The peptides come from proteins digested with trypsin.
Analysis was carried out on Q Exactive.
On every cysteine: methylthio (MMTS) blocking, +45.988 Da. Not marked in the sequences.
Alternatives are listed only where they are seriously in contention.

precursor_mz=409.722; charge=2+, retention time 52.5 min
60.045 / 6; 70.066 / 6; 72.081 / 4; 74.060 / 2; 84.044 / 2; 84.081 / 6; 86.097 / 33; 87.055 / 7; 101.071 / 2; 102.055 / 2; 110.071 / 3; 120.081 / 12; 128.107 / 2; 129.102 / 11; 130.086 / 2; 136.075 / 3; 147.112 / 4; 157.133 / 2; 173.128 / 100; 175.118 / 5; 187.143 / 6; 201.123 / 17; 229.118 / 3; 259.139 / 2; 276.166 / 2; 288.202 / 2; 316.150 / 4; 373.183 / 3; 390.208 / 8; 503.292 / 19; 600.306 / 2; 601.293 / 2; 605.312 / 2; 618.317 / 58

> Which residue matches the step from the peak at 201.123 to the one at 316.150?
It works out to 115.027, which fits aspartate (D) (residue mass 115.027).

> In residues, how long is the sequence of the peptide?
Length: 7 residues.

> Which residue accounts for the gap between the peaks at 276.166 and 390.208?
For a gap of 114.042, the match is asparagine (N), with residue mass 114.043.

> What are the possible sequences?
SLDLNTR, 0.99

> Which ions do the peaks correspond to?
y1 = 175.12, y2 = 276.17, y3 = 390.21, y4 = 503.29, y5 = 618.32, b2 = 201.12, b3 = 316.15, y2-NH3 = 259.14, y3-NH3 = 373.18, y5-H2O = 600.31, y5-NH3 = 601.29, a1 = 60.05, a2 = 173.13, internal-LD = 229.12, imm. T = 74.06, imm. L/I = 86.10, imm. N = 87.06